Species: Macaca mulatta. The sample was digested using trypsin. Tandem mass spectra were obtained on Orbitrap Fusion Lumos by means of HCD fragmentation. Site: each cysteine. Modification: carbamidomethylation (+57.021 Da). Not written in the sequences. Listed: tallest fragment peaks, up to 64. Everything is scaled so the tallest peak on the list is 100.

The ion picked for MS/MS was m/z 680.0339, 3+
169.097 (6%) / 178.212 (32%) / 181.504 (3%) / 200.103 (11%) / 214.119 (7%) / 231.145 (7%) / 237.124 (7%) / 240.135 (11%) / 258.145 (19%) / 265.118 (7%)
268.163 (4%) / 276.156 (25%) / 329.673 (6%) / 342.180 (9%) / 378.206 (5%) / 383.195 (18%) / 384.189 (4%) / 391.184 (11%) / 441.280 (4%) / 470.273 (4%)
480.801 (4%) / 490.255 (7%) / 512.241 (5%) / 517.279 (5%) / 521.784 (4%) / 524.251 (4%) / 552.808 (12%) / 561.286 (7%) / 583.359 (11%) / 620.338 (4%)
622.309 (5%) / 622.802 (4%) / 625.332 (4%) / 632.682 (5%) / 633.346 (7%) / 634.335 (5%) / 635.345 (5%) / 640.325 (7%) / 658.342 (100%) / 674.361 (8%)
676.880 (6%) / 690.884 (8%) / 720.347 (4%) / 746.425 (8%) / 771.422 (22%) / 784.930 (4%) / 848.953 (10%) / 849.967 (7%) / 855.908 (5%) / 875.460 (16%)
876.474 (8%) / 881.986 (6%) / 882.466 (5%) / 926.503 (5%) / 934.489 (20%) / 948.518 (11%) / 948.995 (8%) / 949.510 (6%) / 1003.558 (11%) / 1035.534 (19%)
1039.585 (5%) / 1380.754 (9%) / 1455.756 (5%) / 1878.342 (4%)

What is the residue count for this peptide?
18 amino acid residues.

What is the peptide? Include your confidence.
AAAQKLYEKTYLPAVDEK, probability 99%

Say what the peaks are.
| m/z | ion |
|---|---|
| 276.16 | y2 |
| 391.18 | y3 |
| 490.26 | y4 |
| 561.29 | y5 |
| 658.34 | y6 |
| 329.67 | y6++ |
| 771.42 | y7 |
| 934.49 | y8 |
| 1035.53 | y9 |
| 1455.76 | y12 |
| 848.95 | y14++ |
| 948.52 | y16++ |
| 214.12 | b3 |
| 342.18 | b4 |
| 470.27 | b5 |
| 583.36 | b6 |
| 746.43 | b7 |
| 875.46 | b8 |
| 1003.56 | b9 |
| 552.81 | b10++ |
| 634.34 | b11++ |
| 1380.75 | b12 |
| 690.88 | b12++ |
| 881.99 | b16++ |
| 258.15 | y2-H2O |
| 640.33 | y6-H2O |
| 625.33 | b11-H2O++ |
| 674.36 | prec-NH3+++ |
| 169.10 | int PA |
| 200.10 | int AQ |
| 237.12 | int TY-CO |
| 265.12 | int TY |
| 378.21 | int TYL |
| 383.20 | int PAVD |
| 441.28 | int AQKL |

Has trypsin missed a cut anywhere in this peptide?
No cut occurred after K5 and K9, so the count is 2.